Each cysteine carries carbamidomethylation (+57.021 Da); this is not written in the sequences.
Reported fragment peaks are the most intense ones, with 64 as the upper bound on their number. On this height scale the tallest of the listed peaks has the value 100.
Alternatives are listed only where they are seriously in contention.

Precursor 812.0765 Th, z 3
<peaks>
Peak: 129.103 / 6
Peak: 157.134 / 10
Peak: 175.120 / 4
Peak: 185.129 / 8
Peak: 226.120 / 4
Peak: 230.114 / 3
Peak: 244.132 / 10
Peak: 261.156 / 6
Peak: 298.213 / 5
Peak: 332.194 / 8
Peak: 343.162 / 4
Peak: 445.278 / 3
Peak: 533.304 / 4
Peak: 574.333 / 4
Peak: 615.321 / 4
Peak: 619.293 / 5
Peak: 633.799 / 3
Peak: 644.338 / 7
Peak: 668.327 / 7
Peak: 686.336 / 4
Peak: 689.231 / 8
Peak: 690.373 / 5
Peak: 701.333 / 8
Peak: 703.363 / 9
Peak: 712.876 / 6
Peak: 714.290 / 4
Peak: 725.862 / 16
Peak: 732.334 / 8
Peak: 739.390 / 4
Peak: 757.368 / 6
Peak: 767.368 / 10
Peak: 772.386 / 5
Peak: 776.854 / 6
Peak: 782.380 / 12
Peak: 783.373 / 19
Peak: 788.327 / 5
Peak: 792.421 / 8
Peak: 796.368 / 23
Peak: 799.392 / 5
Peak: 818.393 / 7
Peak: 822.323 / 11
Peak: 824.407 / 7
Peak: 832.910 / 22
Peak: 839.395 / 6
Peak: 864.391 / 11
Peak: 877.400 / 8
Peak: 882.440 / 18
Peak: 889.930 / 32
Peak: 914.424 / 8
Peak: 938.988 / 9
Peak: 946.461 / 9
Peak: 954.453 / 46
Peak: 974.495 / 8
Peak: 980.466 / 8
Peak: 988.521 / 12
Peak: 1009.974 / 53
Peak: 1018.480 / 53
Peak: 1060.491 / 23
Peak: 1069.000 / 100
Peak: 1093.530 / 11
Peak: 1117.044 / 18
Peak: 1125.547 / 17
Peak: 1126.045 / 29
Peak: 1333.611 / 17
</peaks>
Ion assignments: 261.156 [y2 +NK], 332.194 [y3 +A], 445.278 [y4 +L], 703.363 [y6 +EE], 818.393 [y7 +D], 633.799 [y10²⁺ +REY], 725.862 [y12²⁺ +AI], 783.373 [y13²⁺ +D], 832.910 [y14²⁺ +V], 889.930 [y15²⁺ +N], 954.453 [y16²⁺ +E], 1018.480 [y17²⁺ +Q], 1069.000 [y18²⁺ +T], 1125.547 [y19²⁺ +L], 185.129 [b2 +AI], 298.213 [b3 +L], 129.103 [y1-H2O], 244.132 [y2-NH3], 686.336 [y6-NH3], 1009.974 [y17-NH3²⁺], 1060.491 [y18-NH3²⁺], 1117.044 [y19-NH3²⁺], 157.134 [a2], 230.114 [int. TQ], 343.162 [int. ENV], 1126.045 [y19²⁺ isotope]
Top hit: AILTQENVDAIREYDEELANK (very high)
Formula: C104H168N28O39
Calculated mass: 2433.2023 Da
Cleavages seen: 14 of 20
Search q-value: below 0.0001

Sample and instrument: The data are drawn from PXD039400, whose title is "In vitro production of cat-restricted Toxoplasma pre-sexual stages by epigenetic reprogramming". Species listed for the study: Homo sapiens and Toxoplasma gondii RH. Proteolytic enzyme: trypsin. Measured on Q Exactive HF.